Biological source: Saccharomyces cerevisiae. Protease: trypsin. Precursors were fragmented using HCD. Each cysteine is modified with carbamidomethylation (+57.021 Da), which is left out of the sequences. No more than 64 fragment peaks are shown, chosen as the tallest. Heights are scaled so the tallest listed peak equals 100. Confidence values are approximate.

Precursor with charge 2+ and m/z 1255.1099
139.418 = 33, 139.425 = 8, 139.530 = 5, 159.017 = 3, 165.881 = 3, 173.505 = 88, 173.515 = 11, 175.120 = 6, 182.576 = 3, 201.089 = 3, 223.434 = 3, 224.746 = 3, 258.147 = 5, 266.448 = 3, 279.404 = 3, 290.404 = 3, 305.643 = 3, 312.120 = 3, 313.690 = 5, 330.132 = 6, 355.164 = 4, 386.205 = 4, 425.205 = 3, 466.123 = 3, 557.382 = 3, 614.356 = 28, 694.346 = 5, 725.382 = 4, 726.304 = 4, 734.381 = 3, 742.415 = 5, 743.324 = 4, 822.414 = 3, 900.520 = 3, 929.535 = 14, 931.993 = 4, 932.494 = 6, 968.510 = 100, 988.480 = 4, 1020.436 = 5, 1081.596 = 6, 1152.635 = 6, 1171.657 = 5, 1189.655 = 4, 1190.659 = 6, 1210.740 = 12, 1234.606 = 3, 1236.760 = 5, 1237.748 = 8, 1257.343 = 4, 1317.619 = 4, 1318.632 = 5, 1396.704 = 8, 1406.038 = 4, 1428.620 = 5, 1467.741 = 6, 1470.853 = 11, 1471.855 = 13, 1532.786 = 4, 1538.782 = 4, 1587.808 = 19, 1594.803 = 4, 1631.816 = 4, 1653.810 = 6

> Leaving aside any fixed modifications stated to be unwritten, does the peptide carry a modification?
None to report.

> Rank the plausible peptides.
{"EEAIADNLDAAEDAIPEQPLEQK": "99%"}

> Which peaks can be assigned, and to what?
968.51	y8+
614.36	y5+
1396.70	y12+
1467.74	y13+
1653.81	y15+
330.13	b3+
1152.64	y10+
1081.60	y9+
258.15	y2-NH3+
742.42	y6+
1428.62	b14+
694.35	internal PEQPLE
386.21	y3-H2O+
725.38	y6-NH3+
355.16	internal PEQ
726.30	b7-NH3+
743.32	b7+
1538.78	y14+
425.21	b4-H2O+
734.38	y13++
312.12	b3-H2O+